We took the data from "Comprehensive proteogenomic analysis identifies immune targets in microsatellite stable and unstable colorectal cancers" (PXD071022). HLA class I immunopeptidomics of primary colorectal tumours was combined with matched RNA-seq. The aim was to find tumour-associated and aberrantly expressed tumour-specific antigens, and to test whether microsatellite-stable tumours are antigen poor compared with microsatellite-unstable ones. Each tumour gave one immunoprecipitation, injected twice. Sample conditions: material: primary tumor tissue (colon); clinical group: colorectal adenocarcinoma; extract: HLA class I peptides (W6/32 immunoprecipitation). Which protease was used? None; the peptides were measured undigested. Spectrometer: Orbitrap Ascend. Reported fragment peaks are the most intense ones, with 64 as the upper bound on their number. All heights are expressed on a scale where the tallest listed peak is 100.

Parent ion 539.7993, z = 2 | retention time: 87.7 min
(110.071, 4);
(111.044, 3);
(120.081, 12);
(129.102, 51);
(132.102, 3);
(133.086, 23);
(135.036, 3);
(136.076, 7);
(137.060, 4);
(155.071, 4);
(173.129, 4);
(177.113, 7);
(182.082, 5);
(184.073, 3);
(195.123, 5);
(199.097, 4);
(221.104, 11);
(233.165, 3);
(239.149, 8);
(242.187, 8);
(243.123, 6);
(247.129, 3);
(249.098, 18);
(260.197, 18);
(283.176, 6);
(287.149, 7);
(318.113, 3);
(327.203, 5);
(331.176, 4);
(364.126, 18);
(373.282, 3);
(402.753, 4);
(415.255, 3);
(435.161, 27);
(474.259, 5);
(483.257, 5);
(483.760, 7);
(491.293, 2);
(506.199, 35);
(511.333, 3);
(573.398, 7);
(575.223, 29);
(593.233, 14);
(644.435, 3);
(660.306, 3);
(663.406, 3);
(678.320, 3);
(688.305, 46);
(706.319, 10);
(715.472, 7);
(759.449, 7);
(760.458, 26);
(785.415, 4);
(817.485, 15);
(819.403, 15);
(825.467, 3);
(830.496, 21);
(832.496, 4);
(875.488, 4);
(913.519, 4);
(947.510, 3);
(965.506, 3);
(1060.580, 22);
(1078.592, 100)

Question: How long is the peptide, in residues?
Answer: Residues: 10.

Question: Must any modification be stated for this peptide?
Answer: Yes, record cyclisation to pyroglutamate on the N-terminus.

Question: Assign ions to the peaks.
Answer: 110.071 imm. H; 132.102 y1; 221.104 a2; 242.187 y2-H2O; 249.098 b2; 260.197 y2; 364.126 b3; 373.282 y3; 435.161 b4; 506.199 b5; 573.398 y5; 575.223 b6-H2O; 593.233 b6; 644.435 y6; 678.320 a7; 688.305 b7-H2O; 706.319 b7; 715.472 y7; 819.403 b8; 830.496 y8; 1078.592 p

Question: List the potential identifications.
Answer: [Gln->pyro-Glu]-QHDAASLLKL (very high)